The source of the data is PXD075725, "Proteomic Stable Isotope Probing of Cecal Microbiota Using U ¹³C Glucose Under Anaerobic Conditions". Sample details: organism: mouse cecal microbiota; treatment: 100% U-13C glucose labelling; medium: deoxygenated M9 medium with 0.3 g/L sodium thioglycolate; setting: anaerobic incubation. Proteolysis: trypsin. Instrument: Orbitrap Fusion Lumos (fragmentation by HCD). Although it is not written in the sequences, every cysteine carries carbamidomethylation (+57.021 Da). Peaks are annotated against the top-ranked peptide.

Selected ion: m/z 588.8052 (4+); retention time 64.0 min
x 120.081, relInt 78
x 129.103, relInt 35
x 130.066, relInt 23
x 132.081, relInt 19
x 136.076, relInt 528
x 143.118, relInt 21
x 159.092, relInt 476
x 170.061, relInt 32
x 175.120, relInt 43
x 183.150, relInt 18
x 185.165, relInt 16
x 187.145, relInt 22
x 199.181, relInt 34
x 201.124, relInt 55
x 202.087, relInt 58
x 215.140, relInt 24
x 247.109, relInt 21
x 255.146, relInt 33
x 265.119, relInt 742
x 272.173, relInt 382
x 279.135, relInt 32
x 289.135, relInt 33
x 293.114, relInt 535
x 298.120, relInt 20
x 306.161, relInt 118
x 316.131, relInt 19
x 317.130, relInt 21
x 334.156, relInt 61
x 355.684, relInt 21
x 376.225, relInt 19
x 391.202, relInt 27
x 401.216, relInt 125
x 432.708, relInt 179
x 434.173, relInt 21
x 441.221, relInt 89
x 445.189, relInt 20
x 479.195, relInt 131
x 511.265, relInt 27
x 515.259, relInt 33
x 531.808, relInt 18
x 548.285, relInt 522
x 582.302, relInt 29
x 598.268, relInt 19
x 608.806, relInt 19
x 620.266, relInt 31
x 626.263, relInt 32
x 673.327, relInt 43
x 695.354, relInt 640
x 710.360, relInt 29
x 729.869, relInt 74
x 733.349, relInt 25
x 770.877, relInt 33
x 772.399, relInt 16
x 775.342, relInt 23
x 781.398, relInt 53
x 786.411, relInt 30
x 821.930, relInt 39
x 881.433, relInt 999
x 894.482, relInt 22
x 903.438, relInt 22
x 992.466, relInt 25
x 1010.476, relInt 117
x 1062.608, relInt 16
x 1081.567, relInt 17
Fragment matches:
y14^3+: 548.29
y12^2+: 729.87
b7: 781.40
y11^2+: 673.33
y1: 175.12
y14^2+: 821.93
y4: 515.26
y13^2+: 786.41
b5: 582.30
b6: 710.36
b7^2+: 391.20
b4: 511.27
y6: 775.34
y7: 903.44
b8: 894.48
b6^2+: 355.68
y10^2+: 608.81
Call: RPQEAQALLEEAIKEMPENR (confidence 90%)
PTMs: none | Molecular formula: C99H166N30O34S | Theoretical neutral mass: 2351.1903 Da | Intensity explained: 15% | Backbone bonds with an ion: 11 of 19 | Precursor neutral mass: 2351.192 Da | Order not shown by the fragments: R1-E4, E11-I13, E15-M16, P17-N19
Likely interfering peptide: YEWFFEPR, charge 2, m/z 587.27; its peaks: y2 272.17, b2 293.11, y3 401.22, b3 479.20, b4 626.26, y5 695.35, y6 881.43, y7 1010.48